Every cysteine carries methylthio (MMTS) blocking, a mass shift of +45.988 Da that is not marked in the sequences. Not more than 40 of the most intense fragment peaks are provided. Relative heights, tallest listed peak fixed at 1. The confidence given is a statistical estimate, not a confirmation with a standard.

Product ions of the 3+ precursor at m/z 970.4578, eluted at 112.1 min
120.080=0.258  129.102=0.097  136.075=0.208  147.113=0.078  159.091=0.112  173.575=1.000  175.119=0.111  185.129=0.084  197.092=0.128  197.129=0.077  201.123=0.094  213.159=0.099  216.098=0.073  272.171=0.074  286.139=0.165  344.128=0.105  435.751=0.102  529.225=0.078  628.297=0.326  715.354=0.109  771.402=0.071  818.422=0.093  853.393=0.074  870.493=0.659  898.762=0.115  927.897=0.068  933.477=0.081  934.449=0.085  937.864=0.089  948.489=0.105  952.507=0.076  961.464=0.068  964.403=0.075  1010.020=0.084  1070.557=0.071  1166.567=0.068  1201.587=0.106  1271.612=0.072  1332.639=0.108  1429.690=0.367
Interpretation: (+42.01)-TAAENVCYTLINVPMDSEPPSEISLK
P(correct): 0.90
Mods: acetylation on the N-terminus | Calculated monoisotopic mass: 2908.3544 Da | Mass error: -1.0 ppm | Explained intensity: 47% | Backbone bonds with an ion: 8 of 25 | Species: Mus musculus | Observed mass: 2908.352 Da | Residues whose order the peaks leave open: T1-A3, E4-N5, C7-V13, D16-E18, P19-L25
Explained peaks: {"y1": 147.113, "y8": 870.493, "y8²⁺": 435.751, "y11": 1201.587, "y12": 1332.639, "y13": 1429.690, "y13²⁺": 715.354, "b3": 286.139, "b5": 529.225, "b6": 628.297, "y1-H2O": 129.102, "b2-H2O": 197.092, "VP internal": 197.129, "IS internal": 201.123, "PMD internal": 344.128, "imm Y": 136.075}

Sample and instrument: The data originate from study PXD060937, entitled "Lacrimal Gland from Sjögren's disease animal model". Sample origin: Mus musculus. Sample details: material: lacrimal gland; strain: NOR/LtJ (NOD-derived); health: Sjögren's disease model (dry eye); time: 38 weeks of age; extract: urea lysate, S-Trap tryptic digest. The proteins were cleaved with trypsin. MS/MS on Orbitrap Fusion ETD, fragmentation by HCD.